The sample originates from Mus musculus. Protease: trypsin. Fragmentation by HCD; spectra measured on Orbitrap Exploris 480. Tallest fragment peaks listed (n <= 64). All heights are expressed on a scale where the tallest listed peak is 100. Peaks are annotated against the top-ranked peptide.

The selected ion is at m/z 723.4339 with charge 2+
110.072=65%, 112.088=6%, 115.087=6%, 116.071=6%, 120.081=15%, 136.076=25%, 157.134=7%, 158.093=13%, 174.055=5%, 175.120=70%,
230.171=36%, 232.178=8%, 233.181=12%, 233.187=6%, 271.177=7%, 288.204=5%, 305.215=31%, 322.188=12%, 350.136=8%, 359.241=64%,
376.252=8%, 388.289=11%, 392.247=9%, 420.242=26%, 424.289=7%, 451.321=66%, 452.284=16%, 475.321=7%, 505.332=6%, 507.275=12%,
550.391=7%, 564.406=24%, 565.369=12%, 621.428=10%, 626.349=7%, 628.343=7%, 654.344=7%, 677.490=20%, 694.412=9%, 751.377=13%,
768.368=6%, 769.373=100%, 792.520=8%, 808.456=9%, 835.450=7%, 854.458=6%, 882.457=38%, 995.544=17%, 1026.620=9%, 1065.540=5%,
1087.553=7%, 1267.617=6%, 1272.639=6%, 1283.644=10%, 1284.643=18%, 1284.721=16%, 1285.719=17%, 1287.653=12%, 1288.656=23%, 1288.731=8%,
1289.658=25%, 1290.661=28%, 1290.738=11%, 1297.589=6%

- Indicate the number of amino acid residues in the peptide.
  Its length is 7 residues.

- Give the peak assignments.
  b4 = 769.373; y1 = 451.321; b5 = 882.457; whole tag = 305.215; b1 = 420.242; y2 = 564.406; y3 = 677.490; b6 = 995.544; immonium F = 120.081; b2 = 507.275; a1 = 392.247; y6 = 1026.620; y4 = 792.520; internal-SFD = 350.136; b3 = 654.344; a3 = 626.349; a5 = 854.458

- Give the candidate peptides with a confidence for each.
  [+304.2071]-DSFDIIK[+304.2071] - 0.99
Probably mixed in: [+304.2071]-FLENYDAIR, 2+, precursor 722.90. Ions: y1 = 175.120; y2 = 288.204; y3 = 359.241; b2 = 565.369; b3 = 694.412; y6 = 751.377; b4 = 808.456